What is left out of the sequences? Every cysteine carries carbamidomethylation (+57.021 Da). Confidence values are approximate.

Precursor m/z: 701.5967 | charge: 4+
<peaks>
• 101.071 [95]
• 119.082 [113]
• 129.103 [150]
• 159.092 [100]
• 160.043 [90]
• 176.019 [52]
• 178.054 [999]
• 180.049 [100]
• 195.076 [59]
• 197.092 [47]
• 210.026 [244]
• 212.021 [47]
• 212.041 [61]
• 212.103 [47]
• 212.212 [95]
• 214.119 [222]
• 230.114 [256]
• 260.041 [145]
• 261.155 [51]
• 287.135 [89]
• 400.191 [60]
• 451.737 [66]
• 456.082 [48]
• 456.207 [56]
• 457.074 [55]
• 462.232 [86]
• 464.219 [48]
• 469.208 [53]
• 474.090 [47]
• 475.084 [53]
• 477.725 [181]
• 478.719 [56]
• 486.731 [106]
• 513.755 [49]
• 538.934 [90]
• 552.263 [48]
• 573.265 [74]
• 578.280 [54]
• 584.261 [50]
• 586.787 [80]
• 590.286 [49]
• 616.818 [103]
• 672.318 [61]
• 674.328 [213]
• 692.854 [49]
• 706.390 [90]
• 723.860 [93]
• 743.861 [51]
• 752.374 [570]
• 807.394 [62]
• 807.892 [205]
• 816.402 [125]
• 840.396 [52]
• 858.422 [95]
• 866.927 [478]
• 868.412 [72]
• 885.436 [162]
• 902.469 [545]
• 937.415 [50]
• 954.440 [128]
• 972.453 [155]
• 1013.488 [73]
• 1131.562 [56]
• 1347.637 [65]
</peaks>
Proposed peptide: VNWKADGNSVTQGVDTTQPSKQSNNK
Est. probability: 0.99
Competing matches: nothing close
Mods: none
Chemical formula: C116H187N37O44
Theoretical neutral mass: 2802.3533 Da
Error: +1.6 ppm
Matched intensity: 62%
Backbone bonds with an ion: 15 of 25
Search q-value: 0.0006
Residues whose order the peaks leave open: V1-N2, K4-N8, T17-Q18, P19-K21, S23-N24, N25-K26
Fragment matches: [(101.071, "imm(Q)"), (129.103, "y1-H2O"), (159.092, "imm(W)"), (197.092, "b2-NH3"), (212.103, "TQ-H2O internal"), (214.119, "b2"), (230.114, "TQ internal"), (261.155, "y2"), (287.135, "y5-NH3 2+"), (400.191, "b3"), (451.737, "y8 2+"), (462.232, "y4"), (477.725, "b9-H2O 2+"), (486.731, "b9 2+"), (573.265, "y5-NH3"), (578.280, "y16 3+"), (586.787, "b11 2+"), (590.286, "y5"), (616.818, "y11 2+"), (674.328, "y12 2+"), (723.860, "y13 2+"), (743.861, "y14-NH3 2+"), (752.374, "y14 2+"), (807.394, "y15-H2O 2+"), (807.892, "y15-NH3 2+"), (816.402, "y15 2+"), (858.422, "y16-NH3 2+"), (866.927, "y16 2+"), (885.436, "b8"), (902.469, "y8"), (954.440, "b9-H2O"), (972.453, "b9"), (1013.488, "y9-NH3"), (1131.562, "y10"), (1347.637, "y12")]

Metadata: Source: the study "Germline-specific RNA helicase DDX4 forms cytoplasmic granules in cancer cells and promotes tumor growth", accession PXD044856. The biological source of the sample is Homo sapiens. Digestion: trypsin. The instrument was LTQ Orbitrap Elite, and the fragmentation method was HCD.